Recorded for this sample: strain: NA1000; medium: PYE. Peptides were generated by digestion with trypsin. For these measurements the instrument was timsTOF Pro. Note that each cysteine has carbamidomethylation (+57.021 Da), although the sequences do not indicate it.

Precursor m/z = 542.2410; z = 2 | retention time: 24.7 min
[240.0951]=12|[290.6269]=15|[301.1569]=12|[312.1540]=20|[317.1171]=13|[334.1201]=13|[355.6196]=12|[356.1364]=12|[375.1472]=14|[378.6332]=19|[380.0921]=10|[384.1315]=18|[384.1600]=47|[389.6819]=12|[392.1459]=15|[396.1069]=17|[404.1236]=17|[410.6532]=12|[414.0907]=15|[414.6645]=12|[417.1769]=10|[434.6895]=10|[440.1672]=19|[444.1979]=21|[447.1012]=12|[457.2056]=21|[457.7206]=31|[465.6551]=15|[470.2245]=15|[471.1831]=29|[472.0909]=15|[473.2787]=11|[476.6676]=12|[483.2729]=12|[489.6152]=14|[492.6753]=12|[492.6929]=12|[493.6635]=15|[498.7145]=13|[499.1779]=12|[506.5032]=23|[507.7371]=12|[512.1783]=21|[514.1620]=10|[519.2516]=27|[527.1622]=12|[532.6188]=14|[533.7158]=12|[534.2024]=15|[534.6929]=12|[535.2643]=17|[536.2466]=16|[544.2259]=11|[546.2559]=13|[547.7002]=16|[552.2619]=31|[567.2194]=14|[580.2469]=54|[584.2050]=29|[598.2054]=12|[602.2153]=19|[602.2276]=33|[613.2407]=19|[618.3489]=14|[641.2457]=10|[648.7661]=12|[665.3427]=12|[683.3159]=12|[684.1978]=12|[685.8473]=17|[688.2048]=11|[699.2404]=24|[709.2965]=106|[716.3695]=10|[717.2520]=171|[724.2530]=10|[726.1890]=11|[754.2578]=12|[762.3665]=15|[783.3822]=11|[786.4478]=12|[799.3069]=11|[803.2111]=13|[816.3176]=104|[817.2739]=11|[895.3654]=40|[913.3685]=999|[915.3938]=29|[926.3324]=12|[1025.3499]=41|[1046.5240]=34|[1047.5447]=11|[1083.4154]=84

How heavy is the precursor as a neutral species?
Neutral mass: 1082.467 Da; formula: (m/z − 1.00728) × 2.

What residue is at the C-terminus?
Glutamate, E.

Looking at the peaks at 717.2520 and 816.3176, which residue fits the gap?
gap=99.0656; residue=valine (V); residue mass=99.0684

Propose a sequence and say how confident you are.
GIPVDMHEGE (confidence 0.99)

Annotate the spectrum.
334.12 is y3, 471.18 is y4, 602.23 is y5, 717.25 is y6, 816.32 is y7, 913.37 is y8, 584.21 is y5-H2O, 699.24 is y6-H2O, 895.37 is y8-H2O, 312.15 is int PVD, 384.13 is int DMH, 709.30 is int PVDMHE

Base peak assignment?
Identity of m/z 913.3685: y8 - the last 8 residues (PVDMHEGE), charge 1+.

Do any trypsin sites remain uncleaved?
None present.

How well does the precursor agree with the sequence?
Calculation gives m/z 542.2424, hence an error of -2.6 ppm.